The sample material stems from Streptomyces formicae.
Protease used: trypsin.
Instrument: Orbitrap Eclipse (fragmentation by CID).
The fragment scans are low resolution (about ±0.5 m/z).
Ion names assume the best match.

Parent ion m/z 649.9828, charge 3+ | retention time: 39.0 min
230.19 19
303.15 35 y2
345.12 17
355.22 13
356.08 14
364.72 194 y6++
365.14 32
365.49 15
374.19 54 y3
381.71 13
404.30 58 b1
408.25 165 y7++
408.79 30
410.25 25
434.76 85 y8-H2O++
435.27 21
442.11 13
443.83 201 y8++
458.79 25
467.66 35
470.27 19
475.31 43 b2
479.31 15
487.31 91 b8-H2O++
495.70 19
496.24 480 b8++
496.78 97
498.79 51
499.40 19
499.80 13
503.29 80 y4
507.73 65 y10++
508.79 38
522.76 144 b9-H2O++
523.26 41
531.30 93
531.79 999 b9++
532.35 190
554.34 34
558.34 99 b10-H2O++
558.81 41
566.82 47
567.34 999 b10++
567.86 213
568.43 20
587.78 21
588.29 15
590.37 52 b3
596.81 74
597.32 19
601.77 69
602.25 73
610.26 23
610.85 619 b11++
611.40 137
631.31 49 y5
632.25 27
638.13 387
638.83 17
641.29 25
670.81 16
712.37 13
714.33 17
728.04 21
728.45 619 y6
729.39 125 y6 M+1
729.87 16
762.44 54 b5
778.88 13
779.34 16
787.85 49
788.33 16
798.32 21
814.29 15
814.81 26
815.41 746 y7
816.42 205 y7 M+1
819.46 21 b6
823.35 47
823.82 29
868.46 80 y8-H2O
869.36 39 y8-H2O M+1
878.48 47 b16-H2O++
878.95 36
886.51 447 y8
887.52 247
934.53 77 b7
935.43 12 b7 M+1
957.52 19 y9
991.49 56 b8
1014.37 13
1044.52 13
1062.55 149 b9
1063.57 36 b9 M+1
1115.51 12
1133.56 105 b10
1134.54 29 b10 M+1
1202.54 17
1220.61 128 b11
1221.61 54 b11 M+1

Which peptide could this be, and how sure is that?
  [+304.2071]-VADGDGDGAASPQEAQR - very high

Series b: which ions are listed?
b1, b2, b3, b5, b6, b7, b8, b9, b10 and b11.

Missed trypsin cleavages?
No site was missed.

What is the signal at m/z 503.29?
m/z 503.29 represents y4, namely the last 4 residues (EAQR), charge 1+.